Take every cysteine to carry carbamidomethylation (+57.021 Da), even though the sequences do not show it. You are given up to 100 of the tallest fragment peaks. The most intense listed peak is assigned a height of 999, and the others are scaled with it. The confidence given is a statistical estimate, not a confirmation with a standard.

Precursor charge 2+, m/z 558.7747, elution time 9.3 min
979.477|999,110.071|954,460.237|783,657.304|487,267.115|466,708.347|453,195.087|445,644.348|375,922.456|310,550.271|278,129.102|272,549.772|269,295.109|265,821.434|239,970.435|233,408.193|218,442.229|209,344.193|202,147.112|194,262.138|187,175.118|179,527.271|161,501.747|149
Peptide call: HGGYK[GG]PTDK
Chance of being right: 99%
Modified residues: a diglycine remnant of ubiquitin on K5
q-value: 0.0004
Taxon: Mus musculus
Neutral mass: 1115.535 Da
Order not shown by the fragments: G3-K5, P6-T7
Ions assigned: imm(H) = 110.071, y1-H2O = 129.102, y1 = 147.112, b2 = 195.087, y2 = 262.138, y4-H2O = 442.229, y4 = 460.237, prec-H2O++ = 549.772, prec-H2O++ isotope = 550.271, b5 = 657.304, y7 = 922.456, b8 = 970.435, y8 = 979.477

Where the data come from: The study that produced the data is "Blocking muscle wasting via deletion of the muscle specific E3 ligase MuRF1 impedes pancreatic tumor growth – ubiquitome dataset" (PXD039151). The origin of the sample is Mus musculus. Sample conditions: material: tibialis anterior muscle (pooled); extract: diGly (K-ε-GG) ubiquitin remnant peptide enrichment. Digestion enzyme: trypsin. MS/MS on Orbitrap Fusion Lumos, fragmentation by HCD.